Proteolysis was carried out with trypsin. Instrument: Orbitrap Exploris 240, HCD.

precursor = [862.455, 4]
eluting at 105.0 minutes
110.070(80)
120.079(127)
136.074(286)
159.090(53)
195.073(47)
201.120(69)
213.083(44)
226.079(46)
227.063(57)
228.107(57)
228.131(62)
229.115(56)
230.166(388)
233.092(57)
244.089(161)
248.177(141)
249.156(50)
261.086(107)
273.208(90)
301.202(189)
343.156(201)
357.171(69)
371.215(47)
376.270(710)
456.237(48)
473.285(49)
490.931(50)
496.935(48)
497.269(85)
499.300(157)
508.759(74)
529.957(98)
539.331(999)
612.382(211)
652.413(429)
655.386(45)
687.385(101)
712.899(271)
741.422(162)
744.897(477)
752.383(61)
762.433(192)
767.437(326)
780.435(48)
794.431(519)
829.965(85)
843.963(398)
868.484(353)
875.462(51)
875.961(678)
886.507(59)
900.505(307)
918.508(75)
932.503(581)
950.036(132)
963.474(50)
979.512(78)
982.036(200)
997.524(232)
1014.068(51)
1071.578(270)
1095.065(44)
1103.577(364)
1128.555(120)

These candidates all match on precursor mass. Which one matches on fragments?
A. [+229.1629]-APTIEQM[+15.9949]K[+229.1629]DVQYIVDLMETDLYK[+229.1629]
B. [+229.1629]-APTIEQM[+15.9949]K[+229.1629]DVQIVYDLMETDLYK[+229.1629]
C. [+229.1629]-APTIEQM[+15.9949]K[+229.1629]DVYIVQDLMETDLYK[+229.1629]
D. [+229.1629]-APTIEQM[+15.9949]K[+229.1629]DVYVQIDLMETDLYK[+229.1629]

C, peptide [+229.1629]-APTIEQM[+15.9949]K[+229.1629]DVYIVQDLMETDLYK[+229.1629].

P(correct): 0.99
Assignments:
* 136.074 = imm Y
* 201.120 = DL-CO internal
* 228.131 = VQ internal
* 229.115 = DL internal
* 230.166 = intact tag
* 233.092 = ME-CO internal
* 244.089 = QD internal
* 261.086 = ME internal
* 273.208 = a1
* 301.202 = b1
* 343.156 = VQD internal
* 357.171 = QDL internal
* 376.270 = y1
* 456.237 = IVQD internal
* 473.285 = K[+229.1629]D internal
* 499.300 = b3
* 539.331 = y2
* 612.382 = b4
* 652.413 = y3
* 687.385 = b8²⁺
* 741.422 = b5
* 744.897 = b9²⁺
* 767.437 = y4
* 794.431 = b10²⁺
* 868.484 = y5
* 875.961 = b11²⁺
* 932.503 = b12²⁺
* 979.512 = y6-H2O
* 982.036 = b13²⁺
* 997.524 = y6
* 1095.065 = b15-NH3²⁺
* 1103.577 = b15²⁺
* 1128.555 = y7